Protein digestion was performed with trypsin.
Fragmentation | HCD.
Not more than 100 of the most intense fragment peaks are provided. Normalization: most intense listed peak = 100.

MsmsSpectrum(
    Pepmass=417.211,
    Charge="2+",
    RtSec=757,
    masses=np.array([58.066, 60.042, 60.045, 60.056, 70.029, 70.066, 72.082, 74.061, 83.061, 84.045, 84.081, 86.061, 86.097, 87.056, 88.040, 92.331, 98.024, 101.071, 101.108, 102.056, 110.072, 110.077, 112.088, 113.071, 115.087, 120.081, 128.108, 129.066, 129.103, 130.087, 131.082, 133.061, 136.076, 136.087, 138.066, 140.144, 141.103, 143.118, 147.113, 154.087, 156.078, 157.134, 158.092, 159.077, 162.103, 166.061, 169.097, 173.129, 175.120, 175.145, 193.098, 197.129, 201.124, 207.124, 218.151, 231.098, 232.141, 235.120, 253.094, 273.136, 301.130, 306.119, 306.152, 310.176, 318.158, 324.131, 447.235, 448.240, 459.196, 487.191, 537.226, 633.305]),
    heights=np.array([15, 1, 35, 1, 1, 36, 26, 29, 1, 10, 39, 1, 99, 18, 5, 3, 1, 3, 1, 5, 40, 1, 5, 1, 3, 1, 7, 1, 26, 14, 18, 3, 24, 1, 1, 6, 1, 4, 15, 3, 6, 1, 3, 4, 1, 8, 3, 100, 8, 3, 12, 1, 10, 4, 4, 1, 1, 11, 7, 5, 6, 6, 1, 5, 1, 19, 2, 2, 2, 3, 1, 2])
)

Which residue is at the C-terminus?
Lysine, written K.

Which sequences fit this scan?
* SLADHYK (confidence 85%)

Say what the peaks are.
- 60.045: a1
- 84.081: imm K-NH3
- 86.097: imm L/I
- 88.040: imm D
- 101.108: imm K
- 110.072: imm H
- 129.103: y1-H2O
- 130.087: y1-NH3
- 136.076: imm Y
- 147.113: y1
- 173.129: a2
- 201.124: b2
- 253.094: DH internal
- 273.136: HY-CO internal
- 301.130: HY internal
- 310.176: y2
- 324.131: ADH internal
- 447.235: y3
- 633.305: y5

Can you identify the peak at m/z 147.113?
The m/z 147.113 peak is y1, meaning the last residue (K), charge 1+.